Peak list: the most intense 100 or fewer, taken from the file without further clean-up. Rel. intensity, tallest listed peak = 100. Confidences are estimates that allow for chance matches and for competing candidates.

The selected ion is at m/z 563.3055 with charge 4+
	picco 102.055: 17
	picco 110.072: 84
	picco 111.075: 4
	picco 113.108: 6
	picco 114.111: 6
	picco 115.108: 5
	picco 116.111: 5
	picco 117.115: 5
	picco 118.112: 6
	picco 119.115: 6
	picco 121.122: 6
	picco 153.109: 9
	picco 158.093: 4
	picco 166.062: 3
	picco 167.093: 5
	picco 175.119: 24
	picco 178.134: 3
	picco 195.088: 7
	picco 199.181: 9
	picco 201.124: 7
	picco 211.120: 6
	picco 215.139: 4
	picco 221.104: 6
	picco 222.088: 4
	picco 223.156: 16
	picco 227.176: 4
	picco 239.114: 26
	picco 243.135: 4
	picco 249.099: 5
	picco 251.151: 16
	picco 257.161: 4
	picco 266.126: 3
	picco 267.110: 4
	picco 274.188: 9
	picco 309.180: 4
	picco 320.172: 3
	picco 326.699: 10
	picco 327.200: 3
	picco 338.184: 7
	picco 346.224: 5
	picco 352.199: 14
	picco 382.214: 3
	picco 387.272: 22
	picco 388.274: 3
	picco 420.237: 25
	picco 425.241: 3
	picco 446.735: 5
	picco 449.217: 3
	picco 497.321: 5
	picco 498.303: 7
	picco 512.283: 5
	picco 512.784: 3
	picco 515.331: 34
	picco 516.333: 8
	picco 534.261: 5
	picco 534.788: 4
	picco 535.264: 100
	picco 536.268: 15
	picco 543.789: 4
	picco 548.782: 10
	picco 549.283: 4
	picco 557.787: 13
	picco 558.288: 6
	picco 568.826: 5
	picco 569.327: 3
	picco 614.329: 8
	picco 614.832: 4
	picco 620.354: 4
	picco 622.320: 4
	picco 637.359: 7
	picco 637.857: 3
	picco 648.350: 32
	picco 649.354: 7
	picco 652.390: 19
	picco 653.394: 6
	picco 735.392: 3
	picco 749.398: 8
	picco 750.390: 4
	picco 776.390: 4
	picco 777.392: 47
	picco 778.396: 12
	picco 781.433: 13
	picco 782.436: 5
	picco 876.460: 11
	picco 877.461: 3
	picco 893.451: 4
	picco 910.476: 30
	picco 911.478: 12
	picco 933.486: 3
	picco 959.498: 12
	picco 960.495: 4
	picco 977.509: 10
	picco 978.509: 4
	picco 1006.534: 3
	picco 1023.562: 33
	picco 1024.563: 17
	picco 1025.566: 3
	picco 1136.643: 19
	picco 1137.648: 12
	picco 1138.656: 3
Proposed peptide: [+304.2054]-DDLEVTHLIEEHQLVR
Est. probability: 0.99
Mods: an iTRAQ 8-plex tag on the N-terminus | Theoretical neutral mass: 2249.1959 Da | Mass error: -1.3 ppm | Bond coverage: 15 of 15 | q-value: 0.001 | Protein: Ro60, Y RNA binding protein (Ro60, A0ABK0LK12) | Residues: 261-276 | Neutral mass: 2249.193 Da | Stretches of unproven order: none
Peak identities: 102.055 = E immonium, 110.072 = H immonium, 111.075 = H immonium isotope, 113.108 = reporter ion, 114.111 = reporter ion, 115.108 = reporter ion, 116.111 = reporter ion, 117.115 = reporter ion, 118.112 = reporter ion, 119.115 = reporter ion, 121.122 = reporter ion, 158.093 = y1-NH3, 175.119 = y1, 199.181 = internal LI-CO, 201.124 = internal VT, 211.120 = internal TH-CO, 215.139 = internal LE-CO, 221.104 = internal TH-H2O, 223.156 = internal HL-CO, 227.176 = internal LI, 239.114 = internal TH, 243.135 = internal LE, 249.099 = internal EH-H2O, 251.151 = internal HL, 257.161 = y2-NH3, 266.126 = internal HQ, 267.110 = internal EH, 274.188 = y2, 320.172 = internal VTH-H2O, 326.699 = y5++, 327.200 = y5++ isotope, 338.184 = internal VTH, 352.199 = internal THL, 382.214 = y6-H2O++, 387.272 = y3, 388.274 = y3 isotope, 420.237 = b1, 425.241 = y10+++, 446.735 = y7-H2O++, 497.321 = y4-H2O, 498.303 = y4-NH3, 512.283 = y8++, 512.784 = y8++ isotope, 515.331 = y4, 516.333 = y4 isotope, 535.264 = b2, 536.268 = b2 isotope, 548.782 = b7-H2O++, 549.283 = b7-H2O++ isotope, 557.787 = b7++, 558.288 = b7++ isotope, 568.826 = y9++, 569.327 = y9++ isotope, 614.329 = b8++, 614.832 = b8++ isotope, 620.354 = a3, 637.359 = y10++, 637.857 = y10++ isotope, 648.350 = b3, 649.354 = b3 isotope, 652.390 = y5, 653.394 = y5 isotope, 735.392 = b10++, 749.398 = a4, 750.390 = a4 isotope, 777.392 = b4, 778.396 = b4 isotope, 781.433 = y6, 782.436 = y6 isotope, 876.460 = b5, 877.461 = b5 isotope, 893.451 = y7-NH3, 910.476 = y7, 911.478 = y7 isotope, 959.498 = b6-H2O, 960.495 = b6-H2O isotope, 977.509 = b6, 978.509 = b6 isotope, 1006.534 = y8-NH3, 1023.562 = y8, 1024.563 = y8 isotope, 1025.566 = y8 2nd isotope, 1136.643 = y9, 1137.648 = y9 isotope, 1138.656 = y9 2nd isotope

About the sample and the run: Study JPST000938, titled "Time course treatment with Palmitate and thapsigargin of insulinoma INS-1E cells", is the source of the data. In terms of species, the sample is from Rattus rattus. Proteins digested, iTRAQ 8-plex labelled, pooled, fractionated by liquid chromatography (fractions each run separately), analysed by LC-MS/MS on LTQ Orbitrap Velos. Conditions of this sample: material: INS-1E insulinoma cells; strain: INS-1E. Digestion was done with trypsin. Acquired on LTQ Orbitrap Velos with HCD.